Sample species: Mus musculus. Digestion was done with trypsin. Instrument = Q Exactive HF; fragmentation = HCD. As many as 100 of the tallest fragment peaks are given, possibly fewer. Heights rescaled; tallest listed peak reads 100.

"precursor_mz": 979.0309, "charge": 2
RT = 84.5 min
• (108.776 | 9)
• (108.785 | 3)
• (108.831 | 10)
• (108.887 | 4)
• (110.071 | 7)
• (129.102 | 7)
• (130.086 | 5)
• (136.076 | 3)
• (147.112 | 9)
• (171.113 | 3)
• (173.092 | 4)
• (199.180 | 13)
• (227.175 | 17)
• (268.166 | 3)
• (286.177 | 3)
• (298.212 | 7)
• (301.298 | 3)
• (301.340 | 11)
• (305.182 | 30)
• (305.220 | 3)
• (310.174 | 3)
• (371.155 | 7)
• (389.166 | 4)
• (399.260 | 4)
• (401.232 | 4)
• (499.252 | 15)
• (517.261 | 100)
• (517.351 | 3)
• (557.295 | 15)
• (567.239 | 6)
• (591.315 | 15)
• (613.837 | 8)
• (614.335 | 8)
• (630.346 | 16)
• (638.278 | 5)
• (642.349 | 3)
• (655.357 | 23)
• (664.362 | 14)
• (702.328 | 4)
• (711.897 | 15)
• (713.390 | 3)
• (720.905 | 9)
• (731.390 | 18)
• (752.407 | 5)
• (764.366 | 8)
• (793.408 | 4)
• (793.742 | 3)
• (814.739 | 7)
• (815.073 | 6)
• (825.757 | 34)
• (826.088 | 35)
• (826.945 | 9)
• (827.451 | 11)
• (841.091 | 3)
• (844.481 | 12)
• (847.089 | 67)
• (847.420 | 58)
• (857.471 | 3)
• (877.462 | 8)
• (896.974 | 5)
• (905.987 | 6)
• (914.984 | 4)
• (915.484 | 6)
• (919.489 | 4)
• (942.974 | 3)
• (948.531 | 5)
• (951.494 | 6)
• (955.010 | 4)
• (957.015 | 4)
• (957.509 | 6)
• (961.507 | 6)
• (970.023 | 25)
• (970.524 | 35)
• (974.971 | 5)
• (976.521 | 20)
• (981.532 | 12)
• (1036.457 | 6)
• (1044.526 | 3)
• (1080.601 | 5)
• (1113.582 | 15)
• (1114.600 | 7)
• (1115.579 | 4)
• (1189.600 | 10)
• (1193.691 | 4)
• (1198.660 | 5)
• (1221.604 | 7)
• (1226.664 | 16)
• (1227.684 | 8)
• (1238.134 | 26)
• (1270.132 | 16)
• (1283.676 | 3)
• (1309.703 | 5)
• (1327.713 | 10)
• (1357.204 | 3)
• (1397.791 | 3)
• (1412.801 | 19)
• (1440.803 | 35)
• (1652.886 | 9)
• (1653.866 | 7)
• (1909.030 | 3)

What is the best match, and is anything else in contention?
FPRYAEIVHLTLPDGTK (confidence 0.99)

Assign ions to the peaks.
{"517.261": "y5", "1440.803": "b12", "970.524": "prec-NH3^2+", "305.182": "y3", "970.023": "prec-H2O^2+", "655.357": "b11-H2O^2+", "976.521": "b8", "1412.801": "a12", "731.390": "y7", "1226.664": "b10", "630.346": "y6", "499.252": "y5-H2O", "711.897": "b12-H2O^2+", "1113.582": "b9", "557.295": "b9^2+", "664.362": "b11^2+", "844.481": "y8", "981.532": "y9", "827.451": "y8-NH3", "1327.713": "b11", "826.945": "b14^2+", "147.112": "y1", "720.905": "b12^2+", "1652.886": "b14", "614.335": "b10^2+ iso1", "613.837": "b10^2+", "877.462": "b7", "764.366": "b6", "371.155": "internal PDGT", "110.071": "imm(H)", "129.102": "y1-H2O", "905.987": "b16^2+", "948.531": "a8", "1080.601": "y10", "130.086": "y1-NH3", "1309.703": "b11-H2O", "896.974": "b16-H2O^2+", "401.232": "b3", "1193.691": "y11", "713.390": "y7-H2O", "136.076": "imm(Y)"}

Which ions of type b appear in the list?
b3, b6, b7, b8, b9, b10, b11, b12, b14 and b16.

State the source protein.
V-type proton ATPase subunit B, brain isoform (Atp6v1b2, P62814), residues 65 to 81.

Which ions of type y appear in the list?
y1, y3, y5, y6, y7, y8, y9, y10 and y11.